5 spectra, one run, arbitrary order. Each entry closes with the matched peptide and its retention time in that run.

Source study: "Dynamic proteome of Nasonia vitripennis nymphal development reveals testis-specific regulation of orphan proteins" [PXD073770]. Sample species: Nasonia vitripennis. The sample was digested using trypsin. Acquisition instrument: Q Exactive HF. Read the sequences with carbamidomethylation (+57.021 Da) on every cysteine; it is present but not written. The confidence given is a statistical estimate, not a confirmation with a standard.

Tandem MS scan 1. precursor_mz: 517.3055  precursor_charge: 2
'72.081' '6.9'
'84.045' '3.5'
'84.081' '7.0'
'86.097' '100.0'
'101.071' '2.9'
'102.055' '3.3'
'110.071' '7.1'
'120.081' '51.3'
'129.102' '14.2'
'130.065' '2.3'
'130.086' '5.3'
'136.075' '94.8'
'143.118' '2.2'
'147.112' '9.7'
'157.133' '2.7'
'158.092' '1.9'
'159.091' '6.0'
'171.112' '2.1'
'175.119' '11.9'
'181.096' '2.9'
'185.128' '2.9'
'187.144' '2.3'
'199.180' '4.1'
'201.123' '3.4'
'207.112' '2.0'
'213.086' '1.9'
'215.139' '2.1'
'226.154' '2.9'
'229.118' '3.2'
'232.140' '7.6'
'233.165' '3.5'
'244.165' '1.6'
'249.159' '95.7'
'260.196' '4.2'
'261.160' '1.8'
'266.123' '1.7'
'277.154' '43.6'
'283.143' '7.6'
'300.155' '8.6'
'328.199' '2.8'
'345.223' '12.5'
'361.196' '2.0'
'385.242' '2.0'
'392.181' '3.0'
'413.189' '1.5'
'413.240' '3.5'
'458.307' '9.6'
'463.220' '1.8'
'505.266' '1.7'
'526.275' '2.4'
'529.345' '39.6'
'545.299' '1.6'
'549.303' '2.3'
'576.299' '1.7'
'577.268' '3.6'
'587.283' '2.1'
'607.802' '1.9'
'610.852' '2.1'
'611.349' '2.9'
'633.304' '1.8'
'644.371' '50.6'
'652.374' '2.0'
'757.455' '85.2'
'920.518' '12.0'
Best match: LYLDALIGR
Est. probability: 99%
Alternative assignments: none close
Identified fragments:
'72.081' '6.9' (unassigned)
'84.045' '3.5' (unassigned)
'84.081' '7.0' (unassigned)
'86.097' '100.0' (imm(L/I))
'101.071' '2.9' (unassigned)
'102.055' '3.3' (unassigned)
'110.071' '7.1' (unassigned)
'120.081' '51.3' (unassigned)
'129.102' '14.2' (unassigned)
'130.065' '2.3' (unassigned)
'130.086' '5.3' (unassigned)
'136.075' '94.8' (imm(Y))
'143.118' '2.2' (internal-IG-CO)
'147.112' '9.7' (unassigned)
'157.133' '2.7' (internal-AL-CO)
'158.092' '1.9' (y1-NH3)
'159.091' '6.0' (unassigned)
'171.112' '2.1' (internal-IG)
'175.119' '11.9' (y1)
'181.096' '2.9' (unassigned)
'185.128' '2.9' (internal-AL)
'187.144' '2.3' (unassigned)
'199.180' '4.1' (unassigned)
'201.123' '3.4' (internal-LD-CO)
'207.112' '2.0' (unassigned)
'213.086' '1.9' (unassigned)
'215.139' '2.1' (unassigned)
'226.154' '2.9' (unassigned)
'229.118' '3.2' (internal-LD)
'232.140' '7.6' (y2)
'233.165' '3.5' (unassigned)
'244.165' '1.6' (unassigned)
'249.159' '95.7' (a2)
'260.196' '4.2' (unassigned)
'261.160' '1.8' (unassigned)
'266.123' '1.7' (unassigned)
'277.154' '43.6' (b2)
'283.143' '7.6' (unassigned)
'300.155' '8.6' (internal-LDA)
'328.199' '2.8' (y3-NH3)
'345.223' '12.5' (y3)
'361.196' '2.0' (unassigned)
'385.242' '2.0' (unassigned)
'392.181' '3.0' (internal-YLD)
'413.189' '1.5' (unassigned)
'413.240' '3.5' (internal-LDAL)
'458.307' '9.6' (y4)
'463.220' '1.8' (internal-YLDA)
'505.266' '1.7' (b4)
'526.275' '2.4' (unassigned)
'529.345' '39.6' (y5)
'545.299' '1.6' (unassigned)
'549.303' '2.3' (unassigned)
'576.299' '1.7' (b5)
'577.268' '3.6' (unassigned)
'587.283' '2.1' (unassigned)
'607.802' '1.9' (unassigned)
'610.852' '2.1' (unassigned)
'611.349' '2.9' (unassigned)
'633.304' '1.8' (unassigned)
'644.371' '50.6' (y6)
'652.374' '2.0' (unassigned)
'757.455' '85.2' (y7)
'920.518' '12.0' (y8)
tR = 79.4 min

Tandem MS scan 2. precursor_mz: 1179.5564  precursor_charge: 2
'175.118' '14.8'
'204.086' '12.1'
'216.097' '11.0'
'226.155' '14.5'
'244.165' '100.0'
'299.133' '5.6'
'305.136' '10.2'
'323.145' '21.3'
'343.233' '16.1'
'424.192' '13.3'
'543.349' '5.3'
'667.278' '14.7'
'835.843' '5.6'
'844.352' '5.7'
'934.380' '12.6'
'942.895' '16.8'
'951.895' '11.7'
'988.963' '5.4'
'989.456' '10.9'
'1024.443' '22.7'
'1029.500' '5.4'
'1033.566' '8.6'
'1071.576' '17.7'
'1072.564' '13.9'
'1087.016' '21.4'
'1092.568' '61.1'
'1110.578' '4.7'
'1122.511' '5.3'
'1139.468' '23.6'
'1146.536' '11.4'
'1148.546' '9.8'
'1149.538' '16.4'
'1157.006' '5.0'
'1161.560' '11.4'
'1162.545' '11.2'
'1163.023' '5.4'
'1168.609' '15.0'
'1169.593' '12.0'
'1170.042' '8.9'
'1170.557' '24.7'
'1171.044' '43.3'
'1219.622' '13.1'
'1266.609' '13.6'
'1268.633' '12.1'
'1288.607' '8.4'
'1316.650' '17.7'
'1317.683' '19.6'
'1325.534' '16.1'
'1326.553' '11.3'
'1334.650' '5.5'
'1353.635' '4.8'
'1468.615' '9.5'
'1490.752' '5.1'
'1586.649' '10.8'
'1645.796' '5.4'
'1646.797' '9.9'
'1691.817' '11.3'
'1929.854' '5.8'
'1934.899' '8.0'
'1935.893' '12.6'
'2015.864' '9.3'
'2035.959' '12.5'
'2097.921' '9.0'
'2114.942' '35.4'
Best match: NAHTGGESNGVDADNFTQSLVPK
Est. probability: 99%
Alternative assignments: none close
Identified fragments:
'175.118' '14.8' (unassigned)
'204.086' '12.1' (unassigned)
'216.097' '11.0' (internal-QS)
'226.155' '14.5' (y2-H2O)
'244.165' '100.0' (y2)
'299.133' '5.6' (unassigned)
'305.136' '10.2' (b3-H2O)
'323.145' '21.3' (b3)
'343.233' '16.1' (y3)
'424.192' '13.3' (b4)
'543.349' '5.3' (y5)
'667.278' '14.7' (b7)
'835.843' '5.6' (b17-NH3^2+)
'844.352' '5.7' (b17^2+)
'934.380' '12.6' (unassigned)
'942.895' '16.8' (b19-H2O^2+)
'951.895' '11.7' (b19^2+)
'988.963' '5.4' (unassigned)
'989.456' '10.9' (unassigned)
'1024.443' '22.7' (b11)
'1029.500' '5.4' (unassigned)
'1033.566' '8.6' (y9)
'1071.576' '17.7' (unassigned)
'1072.564' '13.9' (unassigned)
'1087.016' '21.4' (y21^2+)
'1092.568' '61.1' (unassigned)
'1110.578' '4.7' (unassigned)
'1122.511' '5.3' (unassigned)
'1139.468' '23.6' (b12)
'1146.536' '11.4' (unassigned)
'1148.546' '9.8' (unassigned)
'1149.538' '16.4' (unassigned)
'1157.006' '5.0' (unassigned)
'1161.560' '11.4' (unassigned)
'1162.545' '11.2' (unassigned)
'1163.023' '5.4' (unassigned)
'1168.609' '15.0' (unassigned)
'1169.593' '12.0' (unassigned)
'1170.042' '8.9' (unassigned)
'1170.557' '24.7' (unassigned)
'1171.044' '43.3' (p-NH3^2+)
'1219.622' '13.1' (y11)
'1266.609' '13.6' (unassigned)
'1268.633' '12.1' (unassigned)
'1288.607' '8.4' (unassigned)
'1316.650' '17.7' (y12-H2O)
'1317.683' '19.6' (unassigned)
'1325.534' '16.1' (b14)
'1326.553' '11.3' (unassigned)
'1334.650' '5.5' (y12)
'1353.635' '4.8' (unassigned)
'1468.615' '9.5' (unassigned)
'1490.752' '5.1' (y14)
'1586.649' '10.8' (b16)
'1645.796' '5.4' (unassigned)
'1646.797' '9.9' (unassigned)
'1691.817' '11.3' (y16)
'1929.854' '5.8' (unassigned)
'1934.899' '8.0' (y19)
'1935.893' '12.6' (y19 isotope)
'2015.864' '9.3' (b20)
'2035.959' '12.5' (y20)
'2097.921' '9.0' (b21-NH3)
'2114.942' '35.4' (b21)
tR = 54.6 min

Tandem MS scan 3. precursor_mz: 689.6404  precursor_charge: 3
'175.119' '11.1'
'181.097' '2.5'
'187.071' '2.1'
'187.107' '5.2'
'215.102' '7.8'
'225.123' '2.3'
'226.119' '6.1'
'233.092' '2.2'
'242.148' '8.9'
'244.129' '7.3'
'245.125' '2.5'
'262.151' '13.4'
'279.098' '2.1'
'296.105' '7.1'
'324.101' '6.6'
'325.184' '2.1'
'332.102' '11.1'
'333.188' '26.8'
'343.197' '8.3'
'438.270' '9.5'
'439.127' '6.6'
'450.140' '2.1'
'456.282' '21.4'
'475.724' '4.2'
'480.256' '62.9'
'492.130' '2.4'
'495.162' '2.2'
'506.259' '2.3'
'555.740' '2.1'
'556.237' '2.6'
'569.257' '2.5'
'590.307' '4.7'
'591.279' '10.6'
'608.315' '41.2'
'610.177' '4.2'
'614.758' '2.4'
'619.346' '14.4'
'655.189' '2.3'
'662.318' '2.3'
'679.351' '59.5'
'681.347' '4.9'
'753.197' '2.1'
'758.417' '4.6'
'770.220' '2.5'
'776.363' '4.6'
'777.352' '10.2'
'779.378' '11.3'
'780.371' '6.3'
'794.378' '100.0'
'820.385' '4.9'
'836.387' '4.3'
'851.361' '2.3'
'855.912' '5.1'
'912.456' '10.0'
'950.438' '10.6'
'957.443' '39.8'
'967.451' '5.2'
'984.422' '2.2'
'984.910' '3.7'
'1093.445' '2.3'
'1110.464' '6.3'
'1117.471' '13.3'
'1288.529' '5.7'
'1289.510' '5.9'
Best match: VDKIYCGNCYDAQFASR
Est. probability: 99%
Alternative assignments: none close
Identified fragments:
'175.119' '11.1' (y1)
'181.097' '2.5' (unassigned)
'187.071' '2.1' (internal-DA)
'187.107' '5.2' (a2)
'215.102' '7.8' (b2)
'225.123' '2.3' (unassigned)
'226.119' '6.1' (unassigned)
'233.092' '2.2' (unassigned)
'242.148' '8.9' (unassigned)
'244.129' '7.3' (internal-DK)
'245.125' '2.5' (y2-NH3)
'262.151' '13.4' (y2)
'279.098' '2.1' (internal-YD)
'296.105' '7.1' (internal-YC-CO)
'324.101' '6.6' (internal-YC)
'325.184' '2.1' (b3-H2O)
'332.102' '11.1' (internal-CGN)
'333.188' '26.8' (y3)
'343.197' '8.3' (b3)
'438.270' '9.5' (b4-H2O)
'439.127' '6.6' (internal-CYD)
'450.140' '2.1' (unassigned)
'456.282' '21.4' (b4)
'475.724' '4.2' (b8^2+)
'480.256' '62.9' (y4)
'492.130' '2.4' (internal-CGNC)
'495.162' '2.2' (internal-YCGN)
'506.259' '2.3' (unassigned)
'555.740' '2.1' (b9^2+)
'556.237' '2.6' (b9^2+ isotope)
'569.257' '2.5' (unassigned)
'590.307' '4.7' (y5-H2O)
'591.279' '10.6' (unassigned)
'608.315' '41.2' (y5)
'610.177' '4.2' (unassigned)
'614.758' '2.4' (unassigned)
'619.346' '14.4' (b5)
'655.189' '2.3' (unassigned)
'662.318' '2.3' (y6-NH3)
'679.351' '59.5' (y6)
'681.347' '4.9' (unassigned)
'753.197' '2.1' (unassigned)
'758.417' '4.6' (unassigned)
'770.220' '2.5' (unassigned)
'776.363' '4.6' (y7-H2O)
'777.352' '10.2' (y7-NH3)
'779.378' '11.3' (b6)
'780.371' '6.3' (unassigned)
'794.378' '100.0' (y7)
'820.385' '4.9' (unassigned)
'836.387' '4.3' (unassigned)
'851.361' '2.3' (unassigned)
'855.912' '5.1' (unassigned)
'912.456' '10.0' (unassigned)
'950.438' '10.6' (b8)
'957.443' '39.8' (y8)
'967.451' '5.2' (unassigned)
'984.422' '2.2' (y16^2+)
'984.910' '3.7' (unassigned)
'1093.445' '2.3' (b9-NH3)
'1110.464' '6.3' (b9)
'1117.471' '13.3' (y9)
'1288.529' '5.7' (y11)
'1289.510' '5.9' (unassigned)
tR = 44.2 min

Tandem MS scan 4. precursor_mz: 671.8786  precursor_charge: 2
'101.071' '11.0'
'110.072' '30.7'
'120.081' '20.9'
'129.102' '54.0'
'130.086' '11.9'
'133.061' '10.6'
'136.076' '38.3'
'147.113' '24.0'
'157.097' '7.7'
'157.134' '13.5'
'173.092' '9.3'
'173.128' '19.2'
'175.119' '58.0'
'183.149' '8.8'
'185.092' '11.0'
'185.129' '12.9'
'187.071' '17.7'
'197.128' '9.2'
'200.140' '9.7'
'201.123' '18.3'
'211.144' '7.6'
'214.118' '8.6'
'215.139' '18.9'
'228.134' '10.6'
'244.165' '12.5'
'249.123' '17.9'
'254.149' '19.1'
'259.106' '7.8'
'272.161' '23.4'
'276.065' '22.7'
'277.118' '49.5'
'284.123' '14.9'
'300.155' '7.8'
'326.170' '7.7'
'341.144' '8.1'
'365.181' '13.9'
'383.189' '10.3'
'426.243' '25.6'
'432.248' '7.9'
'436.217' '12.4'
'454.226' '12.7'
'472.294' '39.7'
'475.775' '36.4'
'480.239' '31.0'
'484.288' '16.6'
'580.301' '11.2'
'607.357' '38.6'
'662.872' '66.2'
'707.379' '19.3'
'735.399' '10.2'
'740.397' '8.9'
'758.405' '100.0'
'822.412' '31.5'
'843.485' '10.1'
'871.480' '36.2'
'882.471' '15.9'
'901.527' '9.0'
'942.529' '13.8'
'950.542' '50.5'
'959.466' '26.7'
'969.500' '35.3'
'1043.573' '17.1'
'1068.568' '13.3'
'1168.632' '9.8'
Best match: EFVPIREPLSR
Est. probability: 99%
Alternative assignments: none close
Identified fragments:
'101.071' '11.0' (unassigned)
'110.072' '30.7' (unassigned)
'120.081' '20.9' (imm(F))
'129.102' '54.0' (unassigned)
'130.086' '11.9' (unassigned)
'133.061' '10.6' (unassigned)
'136.076' '38.3' (unassigned)
'147.113' '24.0' (unassigned)
'157.097' '7.7' (unassigned)
'157.134' '13.5' (unassigned)
'173.092' '9.3' (unassigned)
'173.128' '19.2' (unassigned)
'175.119' '58.0' (y1)
'183.149' '8.8' (unassigned)
'185.092' '11.0' (unassigned)
'185.129' '12.9' (unassigned)
'187.071' '17.7' (unassigned)
'197.128' '9.2' (unassigned)
'200.140' '9.7' (unassigned)
'201.123' '18.3' (unassigned)
'211.144' '7.6' (unassigned)
'214.118' '8.6' (unassigned)
'215.139' '18.9' (unassigned)
'228.134' '10.6' (unassigned)
'244.165' '12.5' (unassigned)
'249.123' '17.9' (a2)
'254.149' '19.1' (unassigned)
'259.106' '7.8' (b2-H2O)
'272.161' '23.4' (unassigned)
'276.065' '22.7' (unassigned)
'277.118' '49.5' (b2)
'284.123' '14.9' (unassigned)
'300.155' '7.8' (unassigned)
'326.170' '7.7' (unassigned)
'341.144' '8.1' (unassigned)
'365.181' '13.9' (unassigned)
'383.189' '10.3' (unassigned)
'426.243' '25.6' (unassigned)
'432.248' '7.9' (unassigned)
'436.217' '12.4' (unassigned)
'454.226' '12.7' (unassigned)
'472.294' '39.7' (unassigned)
'475.775' '36.4' (y8-NH3^2+)
'480.239' '31.0' (unassigned)
'484.288' '16.6' (y8^2+)
'580.301' '11.2' (unassigned)
'607.357' '38.6' (y10^2+)
'662.872' '66.2' (p-H2O^2+)
'707.379' '19.3' (unassigned)
'735.399' '10.2' (unassigned)
'740.397' '8.9' (unassigned)
'758.405' '100.0' (unassigned)
'822.412' '31.5' (unassigned)
'843.485' '10.1' (unassigned)
'871.480' '36.2' (unassigned)
'882.471' '15.9' (unassigned)
'901.527' '9.0' (unassigned)
'942.529' '13.8' (unassigned)
'950.542' '50.5' (y8-NH3)
'959.466' '26.7' (unassigned)
'969.500' '35.3' (unassigned)
'1043.573' '17.1' (unassigned)
'1068.568' '13.3' (unassigned)
'1168.632' '9.8' (b10)
tR = 49.6 min

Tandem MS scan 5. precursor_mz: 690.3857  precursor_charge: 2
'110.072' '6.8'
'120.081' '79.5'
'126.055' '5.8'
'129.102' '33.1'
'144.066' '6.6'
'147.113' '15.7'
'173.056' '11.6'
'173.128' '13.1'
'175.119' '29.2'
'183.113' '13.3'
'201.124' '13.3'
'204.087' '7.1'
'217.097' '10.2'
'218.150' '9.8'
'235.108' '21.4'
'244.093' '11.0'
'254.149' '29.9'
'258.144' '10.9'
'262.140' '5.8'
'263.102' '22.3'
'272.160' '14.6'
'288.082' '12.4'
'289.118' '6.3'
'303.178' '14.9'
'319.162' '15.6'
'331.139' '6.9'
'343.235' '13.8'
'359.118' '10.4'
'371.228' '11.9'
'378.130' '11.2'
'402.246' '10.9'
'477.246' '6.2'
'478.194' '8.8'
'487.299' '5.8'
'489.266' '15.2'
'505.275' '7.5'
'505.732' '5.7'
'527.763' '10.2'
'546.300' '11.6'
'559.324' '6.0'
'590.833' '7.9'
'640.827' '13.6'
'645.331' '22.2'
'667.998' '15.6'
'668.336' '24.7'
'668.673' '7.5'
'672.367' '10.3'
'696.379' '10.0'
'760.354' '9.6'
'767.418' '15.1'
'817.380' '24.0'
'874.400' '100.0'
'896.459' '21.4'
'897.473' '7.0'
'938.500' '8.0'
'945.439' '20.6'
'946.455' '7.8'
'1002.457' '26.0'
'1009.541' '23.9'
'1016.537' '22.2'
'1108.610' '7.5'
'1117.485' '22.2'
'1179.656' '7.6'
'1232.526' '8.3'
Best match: VTAVIEAHNVQAK
Est. probability: 99%
Alternative assignments: none close
Identified fragments:
'110.072' '6.8' (imm(H))
'120.081' '79.5' (unassigned)
'126.055' '5.8' (unassigned)
'129.102' '33.1' (y1-H2O)
'144.066' '6.6' (unassigned)
'147.113' '15.7' (y1)
'173.056' '11.6' (unassigned)
'173.128' '13.1' (a2)
'175.119' '29.2' (unassigned)
'183.113' '13.3' (b2-H2O)
'201.124' '13.3' (b2)
'204.087' '7.1' (unassigned)
'217.097' '10.2' (unassigned)
'218.150' '9.8' (y2)
'235.108' '21.4' (unassigned)
'244.093' '11.0' (unassigned)
'254.149' '29.9' (b3-H2O)
'258.144' '10.9' (unassigned)
'262.140' '5.8' (unassigned)
'263.102' '22.3' (unassigned)
'272.160' '14.6' (b3)
'288.082' '12.4' (unassigned)
'289.118' '6.3' (unassigned)
'303.178' '14.9' (unassigned)
'319.162' '15.6' (unassigned)
'331.139' '6.9' (unassigned)
'343.235' '13.8' (a4)
'359.118' '10.4' (unassigned)
'371.228' '11.9' (b4)
'378.130' '11.2' (unassigned)
'402.246' '10.9' (unassigned)
'477.246' '6.2' (unassigned)
'478.194' '8.8' (unassigned)
'487.299' '5.8' (unassigned)
'489.266' '15.2' (unassigned)
'505.275' '7.5' (y9^2+)
'505.732' '5.7' (unassigned)
'527.763' '10.2' (unassigned)
'546.300' '11.6' (y10-NH3^2+)
'559.324' '6.0' (y5)
'590.833' '7.9' (unassigned)
'640.827' '13.6' (unassigned)
'645.331' '22.2' (unassigned)
'667.998' '15.6' (unassigned)
'668.336' '24.7' (unassigned)
'668.673' '7.5' (unassigned)
'672.367' '10.3' (unassigned)
'696.379' '10.0' (y6)
'760.354' '9.6' (unassigned)
'767.418' '15.1' (y7)
'817.380' '24.0' (unassigned)
'874.400' '100.0' (unassigned)
'896.459' '21.4' (y8)
'897.473' '7.0' (unassigned)
'938.500' '8.0' (unassigned)
'945.439' '20.6' (unassigned)
'946.455' '7.8' (unassigned)
'1002.457' '26.0' (unassigned)
'1009.541' '23.9' (y9)
'1016.537' '22.2' (unassigned)
'1108.610' '7.5' (y10)
'1117.485' '22.2' (unassigned)
'1179.656' '7.6' (y11)
'1232.526' '8.3' (unassigned)
tR = 25.0 min